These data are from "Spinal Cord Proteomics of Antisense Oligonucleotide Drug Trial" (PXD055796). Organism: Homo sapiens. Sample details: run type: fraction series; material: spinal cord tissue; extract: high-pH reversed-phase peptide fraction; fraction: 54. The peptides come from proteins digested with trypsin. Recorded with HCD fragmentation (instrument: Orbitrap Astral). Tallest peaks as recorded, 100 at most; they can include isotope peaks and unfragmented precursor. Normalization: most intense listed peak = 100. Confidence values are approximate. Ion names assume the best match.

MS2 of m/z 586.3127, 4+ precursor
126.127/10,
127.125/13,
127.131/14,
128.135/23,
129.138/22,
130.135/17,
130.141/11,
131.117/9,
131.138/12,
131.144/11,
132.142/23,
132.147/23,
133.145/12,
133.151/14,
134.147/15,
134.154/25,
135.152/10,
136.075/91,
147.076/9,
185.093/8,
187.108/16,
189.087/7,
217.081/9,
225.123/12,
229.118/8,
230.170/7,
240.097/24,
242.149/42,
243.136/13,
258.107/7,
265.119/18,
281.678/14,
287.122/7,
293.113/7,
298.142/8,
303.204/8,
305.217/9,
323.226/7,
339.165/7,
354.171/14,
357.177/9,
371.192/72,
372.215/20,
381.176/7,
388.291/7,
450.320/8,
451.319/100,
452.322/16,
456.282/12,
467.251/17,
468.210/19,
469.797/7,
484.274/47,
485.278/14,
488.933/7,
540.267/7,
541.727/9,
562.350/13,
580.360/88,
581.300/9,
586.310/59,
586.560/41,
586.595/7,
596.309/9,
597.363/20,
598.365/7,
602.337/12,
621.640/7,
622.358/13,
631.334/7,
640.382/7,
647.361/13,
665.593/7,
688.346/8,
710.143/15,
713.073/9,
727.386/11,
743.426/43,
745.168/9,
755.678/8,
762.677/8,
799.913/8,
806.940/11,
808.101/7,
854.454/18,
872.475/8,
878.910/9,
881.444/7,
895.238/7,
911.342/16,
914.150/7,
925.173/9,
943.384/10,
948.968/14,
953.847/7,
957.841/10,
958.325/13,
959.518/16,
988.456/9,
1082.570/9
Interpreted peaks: y1 451.319, y2 580.360, y3 743.426, y3 2+ 372.215, y7 2+ 581.300, y9 2+ 688.346, b2 242.149, b3 371.192, b4 484.274, b5 597.363, b7 854.454, b9 1082.570, y2-H2O 562.350, y2-H2O 2+ 281.678, y11-H2O 2+ 799.913, b2-NH3 225.123, b4-NH3 467.251, a4 456.282, parent 4+ 586.310, int. TS 189.087, int. SE 217.081, int. LD 229.118, int. QE-H2O 240.097, int. QE 258.107, int. EY-CO 265.119, int. EY 293.113, int. QLD 357.177, immonium Y 136.075, reporter 126.127, reporter 127.125, reporter 127.131, reporter 128.135, reporter 129.138, reporter 130.135, reporter 130.141, reporter 131.138, reporter 131.144, reporter 132.142, reporter 132.147, reporter 133.145, reporter 133.151, reporter 134.147, reporter 134.154, reporter 135.152, y1 isotope 452.322, b4 isotope 485.278, parent 4+ isotope 586.560, b5 isotope 598.365
Best match: IQEIIEQLDVTTSEYEK[+304.2071], probability 0.99
Modified residues: a TMTpro tag on K17; Elemental formula: C97[13C]7H169N21[15N]2O37; Calculated mass: 2341.2225 Da; Precursor mass error: -0.4 ppm; Share of listed intensity explained: 70%; Bonds covered: 11 of 16; Organism: Homo sapiens; Observed mass: 2341.222 Da